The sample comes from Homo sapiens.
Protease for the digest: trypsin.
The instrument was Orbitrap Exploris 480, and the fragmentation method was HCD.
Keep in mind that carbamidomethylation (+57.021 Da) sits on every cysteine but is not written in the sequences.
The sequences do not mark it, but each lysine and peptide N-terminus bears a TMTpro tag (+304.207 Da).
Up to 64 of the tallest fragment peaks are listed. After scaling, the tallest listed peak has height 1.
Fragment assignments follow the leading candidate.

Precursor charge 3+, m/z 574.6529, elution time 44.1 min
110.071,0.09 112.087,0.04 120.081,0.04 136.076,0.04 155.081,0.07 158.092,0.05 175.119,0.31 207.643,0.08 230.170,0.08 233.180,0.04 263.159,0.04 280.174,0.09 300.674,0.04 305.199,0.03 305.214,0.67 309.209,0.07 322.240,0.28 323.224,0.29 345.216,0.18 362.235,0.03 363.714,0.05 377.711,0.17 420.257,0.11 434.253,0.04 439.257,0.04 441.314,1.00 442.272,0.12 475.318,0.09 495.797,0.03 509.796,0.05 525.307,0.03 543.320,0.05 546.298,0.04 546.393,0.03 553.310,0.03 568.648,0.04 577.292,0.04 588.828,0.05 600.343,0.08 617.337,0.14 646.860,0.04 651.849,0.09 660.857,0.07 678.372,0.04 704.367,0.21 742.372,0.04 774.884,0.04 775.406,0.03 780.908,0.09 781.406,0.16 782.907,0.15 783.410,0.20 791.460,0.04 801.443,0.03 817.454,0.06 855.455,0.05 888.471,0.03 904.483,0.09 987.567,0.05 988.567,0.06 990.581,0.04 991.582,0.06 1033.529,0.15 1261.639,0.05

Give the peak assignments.
175.119 is y1 | 546.298 is y5 | 617.337 is y6 | 704.367 is y7 | 817.454 is y8 | 904.483 is y9 | 1033.529 is y10 | 1261.639 is y12 | 345.216 is b3++ | 509.796 is b6++ | 553.310 is b7++ | 588.828 is b8++ | 660.857 is b10++ | 158.092 is y1-NH3 | 801.443 is b4-NH3 | 888.471 is b5-NH3 | 651.849 is b10-H2O++ | 568.648 is p-H2O+++ | 112.087 is immonium R-NH3 | 305.214 is intact tag

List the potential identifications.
{"RLDESLSAGSVQR": "very high, 99%"}

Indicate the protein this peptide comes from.
Anosmin-1 (ANOS1, P23352), residues 34 to 46.

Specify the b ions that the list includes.
b3, b6, b7, b8 and b10.

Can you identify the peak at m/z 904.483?
The ion y9 gives the peak at m/z 904.483; it corresponds to the last 9 residues (SLSAGSVQR), charge 1+.